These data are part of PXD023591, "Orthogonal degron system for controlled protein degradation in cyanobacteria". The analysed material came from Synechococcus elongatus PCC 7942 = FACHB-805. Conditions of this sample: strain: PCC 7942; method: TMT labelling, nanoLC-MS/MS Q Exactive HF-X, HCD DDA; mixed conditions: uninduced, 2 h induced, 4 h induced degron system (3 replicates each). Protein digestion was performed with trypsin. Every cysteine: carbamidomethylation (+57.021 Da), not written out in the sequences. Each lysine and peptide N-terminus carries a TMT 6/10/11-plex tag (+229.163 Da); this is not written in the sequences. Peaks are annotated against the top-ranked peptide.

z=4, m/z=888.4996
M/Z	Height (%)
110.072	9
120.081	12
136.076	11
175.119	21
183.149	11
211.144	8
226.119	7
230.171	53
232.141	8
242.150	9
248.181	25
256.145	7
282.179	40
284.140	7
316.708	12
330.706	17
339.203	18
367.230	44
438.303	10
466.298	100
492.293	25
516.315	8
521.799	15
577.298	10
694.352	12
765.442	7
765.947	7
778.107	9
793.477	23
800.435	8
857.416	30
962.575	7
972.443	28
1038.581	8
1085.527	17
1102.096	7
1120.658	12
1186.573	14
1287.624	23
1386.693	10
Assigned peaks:
| m/z | ion |
|---|---|
| 175.12 | y(1) |
| 232.14 | y(2) |
| 492.29 | y(4) |
| 694.35 | y(6) |
| 857.42 | y(7) |
| 972.44 | y(8) |
| 1085.53 | y(9) |
| 1186.57 | y(10) |
| 1287.62 | y(11) |
| 1386.69 | y(12) |
| 367.23 | b(1) |
| 466.30 | b(2) |
| 282.18 | b(3)^2+ |
| 330.71 | b(4)^2+ |
| 521.80 | b(8)^2+ |
| 793.48 | b(11)^2+ |
| 962.58 | b(14)^2+ |
| 438.30 | a(2) |
| 183.15 | int PI-28 |
| 211.14 | int PI |
| 242.15 | int LQ |
| 339.20 | int PLQ |
| 577.30 | int PPPIGD |
| 110.07 | Imm-H |
| 120.08 | Imm-F |
| 136.08 | Imm-Y |
| 230.17 | cleaved tag |
Possible identities:
1) HVPPPIGDVSKPLQLQVTTLDYSDFLGR - near certain, 99%
Chemical formula: C157[13C]8H262N38[15N]2O46
Theoretical neutral mass: 3549.9601 Da
Precursor error: +2.6 ppm
Backbone bonds with an ion: 17 of 27
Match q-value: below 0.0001
Observed mass: 3549.969 Da
Stretches of unproven order: P5-D8, V9-K11, P12-Q14, L15-Q16, S23-D24, F25-L26